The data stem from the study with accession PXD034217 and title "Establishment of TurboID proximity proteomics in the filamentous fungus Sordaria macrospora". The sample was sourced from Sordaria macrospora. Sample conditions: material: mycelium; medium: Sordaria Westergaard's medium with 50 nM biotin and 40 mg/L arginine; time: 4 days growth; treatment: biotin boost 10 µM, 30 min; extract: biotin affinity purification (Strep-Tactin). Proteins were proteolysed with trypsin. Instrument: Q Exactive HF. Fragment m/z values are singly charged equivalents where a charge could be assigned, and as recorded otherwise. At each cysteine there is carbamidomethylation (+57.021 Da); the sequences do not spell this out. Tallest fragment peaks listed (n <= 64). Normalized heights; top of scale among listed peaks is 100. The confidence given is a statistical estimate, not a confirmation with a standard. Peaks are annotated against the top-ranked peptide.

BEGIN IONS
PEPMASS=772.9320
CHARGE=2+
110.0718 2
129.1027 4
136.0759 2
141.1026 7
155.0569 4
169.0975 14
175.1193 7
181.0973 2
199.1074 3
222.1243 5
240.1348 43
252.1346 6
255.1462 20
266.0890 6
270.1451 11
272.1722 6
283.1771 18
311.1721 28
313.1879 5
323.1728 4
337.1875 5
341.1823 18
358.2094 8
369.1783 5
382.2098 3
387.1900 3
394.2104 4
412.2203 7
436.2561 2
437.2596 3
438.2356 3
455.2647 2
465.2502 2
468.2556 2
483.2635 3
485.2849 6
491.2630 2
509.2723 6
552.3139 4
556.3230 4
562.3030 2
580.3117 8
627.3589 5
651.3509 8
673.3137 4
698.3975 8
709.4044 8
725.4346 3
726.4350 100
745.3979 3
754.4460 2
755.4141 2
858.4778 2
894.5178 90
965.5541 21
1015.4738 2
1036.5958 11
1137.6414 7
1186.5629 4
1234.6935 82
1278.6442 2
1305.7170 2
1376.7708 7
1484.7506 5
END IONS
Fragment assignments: y1 = 175.1193; y5 = 485.2849; y6 = 556.3230; y7 = 627.3589; y8 = 698.3975; y10 = 894.5178; y11 = 965.5541; y12 = 1036.5958; y13 = 1137.6414; y14 = 1234.6935; y16 = 1376.7708; b2 = 169.0975; b3 = 240.1348; b4 = 311.1721; b6 = 509.2723; b7 = 580.3117; b8 = 651.3509; y5-NH3 = 468.2556; b3-H2O = 222.1243; b6-H2O = 491.2630; b7-H2O = 562.3030; a2 = 141.1026; a4 = 283.1771; a7 = 552.3139; int(PT-H2O) = 181.0973; int(PT) = 199.1074; int(APT-H2O) = 252.1346; int(APT) = 270.1451; int(VAAA) = 313.1879; int(PAAP) = 337.1875; int(AAPT) = 341.1823; int(PAAPT) = 438.2356
Plausible peptides:
1. APAAPTAAPVAAAPAAAR	confident
PTMs: none | Calculated monoisotopic mass: 1543.8471 Da | Backbone bonds with an ion: 12 of 17 | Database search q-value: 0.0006 | From protein: Uncharacterized protein (SMACR_05524, A0A8S8ZZB1) | Species: Sordaria macrospora | Order not shown by the fragments: A1-P2, P9-V10, P14-A17